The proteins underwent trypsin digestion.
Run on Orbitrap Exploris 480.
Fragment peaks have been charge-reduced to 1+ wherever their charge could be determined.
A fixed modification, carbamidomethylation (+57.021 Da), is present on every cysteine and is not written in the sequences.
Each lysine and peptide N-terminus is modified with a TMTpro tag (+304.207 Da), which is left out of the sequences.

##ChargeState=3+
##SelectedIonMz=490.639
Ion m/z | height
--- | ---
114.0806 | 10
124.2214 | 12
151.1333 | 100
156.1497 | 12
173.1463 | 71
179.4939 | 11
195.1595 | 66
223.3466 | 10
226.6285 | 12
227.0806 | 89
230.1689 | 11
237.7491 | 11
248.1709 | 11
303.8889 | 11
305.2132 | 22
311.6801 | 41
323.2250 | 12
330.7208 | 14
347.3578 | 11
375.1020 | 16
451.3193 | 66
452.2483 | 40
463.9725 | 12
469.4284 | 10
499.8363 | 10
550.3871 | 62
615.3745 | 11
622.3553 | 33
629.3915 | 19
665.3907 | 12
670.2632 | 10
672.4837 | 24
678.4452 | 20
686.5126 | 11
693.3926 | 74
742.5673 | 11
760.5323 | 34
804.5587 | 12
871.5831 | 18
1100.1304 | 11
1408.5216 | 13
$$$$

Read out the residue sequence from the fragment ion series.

The 3+ precursor ion, m/z 490.639, has neutral mass 1468.895 Da.

The y series goes from the C-terminus, and its starting value is water plus a proton (19.018):
y1 451.3193: +432.3015 = K(+304.21)
y2 550.3871: +99.0678 = V
y3 678.4452: +128.0581 = Q
What remains between the final y ion and the whole peptide (MH+)? 791.46 = residues not identified by this step

The b series goes from the N-terminus, and its starting value is a proton (1.007):
b1 452.2483: +451.2410 = M(+15.99) with the terminal +304.21
b3 622.3553: +170.1070 = tentatively A + V, or G + L/I, order unknown
b4 693.3926: +71.0373 = A

The complement of y 678.4452 lies 99.07 from b 693.3926: V

These singly charged ions give only part of the sequence: M(+15.99)(170.1070 Da)AVQVK.

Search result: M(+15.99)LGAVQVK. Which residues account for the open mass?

LG accounts for the 170.1070 gap (calc. 170.106).
The whole peptide comes to 1468.893 Da, against 1468.895 measured.

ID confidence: secure, 99%
Matched peaks: b4+ (693.3926), y1+ (451.3193), y2+ (550.3871), b1+ (452.2483), b3+ (622.3553), intact tag (305.2132), y3+ (678.4452), b4-CH4SO+ (629.3915)